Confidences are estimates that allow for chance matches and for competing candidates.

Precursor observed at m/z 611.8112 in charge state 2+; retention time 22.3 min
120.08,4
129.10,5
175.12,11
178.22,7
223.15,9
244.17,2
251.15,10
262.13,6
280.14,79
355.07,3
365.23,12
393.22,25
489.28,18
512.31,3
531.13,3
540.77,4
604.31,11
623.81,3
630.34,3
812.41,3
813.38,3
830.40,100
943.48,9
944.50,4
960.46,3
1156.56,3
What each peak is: 830.40: y7 | 280.14: b3 | 393.22: b4 | 489.28: y4 | 365.23: a4 | 175.12: y1 | 604.31: y5 | 251.15: internal-HI | 943.48: y8 | 223.15: internal-HI-CO | 262.13: b3-H2O | 540.77: y9++ | 813.38: y7-NH3
Ranking: {"AAHIPEN[Deamidated]AKDR": "almost certain"}
Calculated mass: 1221.6102 Da
Error: -1.9 ppm
Intensity explained: 87%
Bonds covered: 6 of 10
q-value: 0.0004
From protein: Retinol-binding protein 3 (RBP3, P10745)
Protein's organism: Homo sapiens
Stretches of unproven order: P5-E6, A8-D10

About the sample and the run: The biological material was derived from Homo sapiens. The sample: material: retinal pigment epithelium, organelle-enriched fraction; clinical group: early AMD (Minnesota Grading System stage 2). The protein sample was treated with trypsin for digestion. The instrument in this experiment was Orbitrap Fusion Lumos.